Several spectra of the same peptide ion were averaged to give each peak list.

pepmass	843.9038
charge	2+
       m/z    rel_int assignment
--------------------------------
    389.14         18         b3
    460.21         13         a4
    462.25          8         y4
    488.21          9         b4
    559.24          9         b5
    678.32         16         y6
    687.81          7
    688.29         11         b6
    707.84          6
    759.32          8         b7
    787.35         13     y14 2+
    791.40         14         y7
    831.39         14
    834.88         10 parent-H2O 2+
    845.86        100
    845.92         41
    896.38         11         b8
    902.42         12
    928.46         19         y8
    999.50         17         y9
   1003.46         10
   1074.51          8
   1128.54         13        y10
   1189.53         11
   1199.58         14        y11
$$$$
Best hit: LC[Carbamidomethyl]DVAEAHLTDDTVK (99%)
Mods: carbamidomethylation on C2
Calculated monoisotopic mass: 1685.7931 Da
Share of listed intensity explained: 49%
Backbone bonds with an ion: 9 of 14

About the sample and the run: Biological source: Zea mays. Fragmentation was carried out by CID.